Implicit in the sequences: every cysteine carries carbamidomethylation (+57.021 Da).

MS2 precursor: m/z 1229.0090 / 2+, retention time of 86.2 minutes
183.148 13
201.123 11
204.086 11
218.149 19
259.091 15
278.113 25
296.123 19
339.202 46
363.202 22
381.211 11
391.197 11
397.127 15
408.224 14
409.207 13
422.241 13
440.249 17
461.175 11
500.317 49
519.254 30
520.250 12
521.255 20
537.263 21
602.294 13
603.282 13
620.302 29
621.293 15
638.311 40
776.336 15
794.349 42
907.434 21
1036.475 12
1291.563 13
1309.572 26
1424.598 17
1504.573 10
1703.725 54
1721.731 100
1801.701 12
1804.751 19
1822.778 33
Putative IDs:
1. ES[Phospho]PLQTPAEDGSEELGSETSDAK	fair
2. ESPLQT[Phospho]PAEDGSEELGSETSDAK	speculative
The doubt is over which residue is modified.
Measured neutral mass: 2456.003 Da
Peak identities under the best match: 201.123 y2-NH3, 218.149 y2, 259.091 int(EE), 296.123 b3-H3PO4, 339.202 int(PLQ), 409.207 b4-H3PO4, 440.249 int(PLQT), 521.255 y5, 537.263 b5-H3PO4, 638.311 b6-H3PO4, 776.336 y8-H2O, 794.349 y8, 907.434 y9, 1036.475 y10, 1291.563 y13-H2O, 1309.572 y13, 1424.598 y14, 1703.725 y17-H2O, 1721.731 y17, 1822.778 y18

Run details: Organisms in this study: Macaca mulatta and Rattus norvegicus. Recorded for this sample: material: dorsolateral prefrontal cortex; time: 15.5 years of age; age group: young; extract: heat-stable fraction, TiO2 phosphopeptide enrichment. Proteins were proteolysed with trypsin. Source instrument: Q Exactive.